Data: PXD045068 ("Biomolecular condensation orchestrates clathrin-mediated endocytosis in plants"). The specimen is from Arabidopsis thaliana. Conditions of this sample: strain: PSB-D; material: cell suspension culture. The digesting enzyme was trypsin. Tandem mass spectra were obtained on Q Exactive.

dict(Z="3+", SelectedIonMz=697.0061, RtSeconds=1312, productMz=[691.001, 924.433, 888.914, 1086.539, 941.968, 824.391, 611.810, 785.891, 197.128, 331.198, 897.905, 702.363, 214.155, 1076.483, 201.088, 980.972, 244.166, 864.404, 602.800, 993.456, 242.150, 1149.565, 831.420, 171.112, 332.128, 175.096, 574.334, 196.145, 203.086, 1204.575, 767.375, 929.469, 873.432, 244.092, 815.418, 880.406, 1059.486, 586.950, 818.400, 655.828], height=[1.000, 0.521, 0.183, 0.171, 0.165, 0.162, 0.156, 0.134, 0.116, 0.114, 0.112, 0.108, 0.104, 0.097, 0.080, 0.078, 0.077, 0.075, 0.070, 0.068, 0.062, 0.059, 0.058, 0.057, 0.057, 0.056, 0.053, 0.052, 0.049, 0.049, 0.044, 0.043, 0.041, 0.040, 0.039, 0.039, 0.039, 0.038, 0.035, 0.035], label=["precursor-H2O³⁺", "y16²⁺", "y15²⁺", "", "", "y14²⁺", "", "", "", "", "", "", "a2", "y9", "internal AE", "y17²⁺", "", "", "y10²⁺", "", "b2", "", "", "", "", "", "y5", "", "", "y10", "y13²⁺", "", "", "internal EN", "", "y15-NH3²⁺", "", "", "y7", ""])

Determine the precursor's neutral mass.
Mass (neutral) 2087.996 Da, computed as (m/z − 1.00728) × 3.

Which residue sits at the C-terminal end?
Lysine, written K.

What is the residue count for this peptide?
Length: 18 residues.

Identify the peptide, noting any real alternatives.
QLAENETVKEEEDKGNQK
Posterior probability: 99%

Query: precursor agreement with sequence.
The deviation from the calculated m/z of 697.0063 is -0.3 ppm.

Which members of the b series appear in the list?
b2.

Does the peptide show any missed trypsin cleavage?
The chain stayed uncut after K9 and K14, which makes 2.

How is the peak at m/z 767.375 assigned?
Ion y13²⁺ is the peak at m/z 767.375: the last 13 residues (ETVKEEEDKGNQK), charge 2+.